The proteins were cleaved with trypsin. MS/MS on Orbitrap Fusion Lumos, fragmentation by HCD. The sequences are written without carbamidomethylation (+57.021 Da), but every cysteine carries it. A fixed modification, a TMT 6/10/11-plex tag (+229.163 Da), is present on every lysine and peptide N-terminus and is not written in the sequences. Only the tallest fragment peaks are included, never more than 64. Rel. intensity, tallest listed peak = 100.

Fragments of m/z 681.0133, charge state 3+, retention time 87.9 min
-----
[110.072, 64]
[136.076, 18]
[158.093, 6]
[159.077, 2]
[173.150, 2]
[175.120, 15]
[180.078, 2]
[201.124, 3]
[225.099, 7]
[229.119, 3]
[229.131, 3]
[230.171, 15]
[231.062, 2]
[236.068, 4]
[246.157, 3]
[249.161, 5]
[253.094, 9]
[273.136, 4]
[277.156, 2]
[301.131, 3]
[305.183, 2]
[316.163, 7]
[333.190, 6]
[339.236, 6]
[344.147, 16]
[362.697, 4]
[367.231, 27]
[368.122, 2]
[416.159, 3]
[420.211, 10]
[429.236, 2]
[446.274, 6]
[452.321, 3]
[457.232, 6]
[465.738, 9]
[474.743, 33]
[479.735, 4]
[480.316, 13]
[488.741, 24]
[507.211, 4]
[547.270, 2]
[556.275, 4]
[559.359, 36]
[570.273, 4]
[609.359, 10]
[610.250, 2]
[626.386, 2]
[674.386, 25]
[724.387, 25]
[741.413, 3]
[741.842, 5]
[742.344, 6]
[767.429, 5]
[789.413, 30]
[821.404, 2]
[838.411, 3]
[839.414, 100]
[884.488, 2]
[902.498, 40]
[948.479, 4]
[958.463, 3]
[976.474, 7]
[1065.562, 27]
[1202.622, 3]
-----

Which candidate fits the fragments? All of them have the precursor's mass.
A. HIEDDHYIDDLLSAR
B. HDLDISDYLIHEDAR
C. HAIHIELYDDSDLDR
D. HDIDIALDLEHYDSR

HIEDDHYIDDLLSAR, listed as A. Matched b and y ion counts: 22 for A, 3 for B, 2 for C and 2 for D.

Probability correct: 99%
Ion assignments:
mz,ion
175.120,y1
246.157,y2
333.190,y3
446.274,y4
559.359,y5
674.386,y6
789.413,y7
902.498,y8
1065.562,y9
1202.622,y10
367.231,b1
480.316,b2
609.359,b3
305.183,b3(2+)
724.387,b4
362.697,b4(2+)
839.414,b5
420.211,b5(2+)
976.474,b6
488.741,b6(2+)
570.273,b7(2+)
741.842,b10(2+)
158.093,y1-NH3
229.131,y2-NH3
316.163,y3-NH3
884.488,y8-H2O
821.404,b5-H2O
958.463,b6-H2O
479.735,b6-H2O(2+)
339.236,a1
452.321,a2
948.479,a6
159.077,internal SA
201.124,internal LS
225.099,internal DH-CO
229.119,internal ID
231.062,internal DD
249.161,internal YI-CO
253.094,internal DH
273.136,internal HY-CO
277.156,internal YI
301.131,internal HY
344.147,internal IDD
368.122,internal DDH
416.159,internal DHY
429.236,internal DLLS
457.232,internal IDDL
507.211,internal YIDD
110.072,immonium H
136.076,immonium Y
230.171,tag ion
742.344,b10(2+) isotope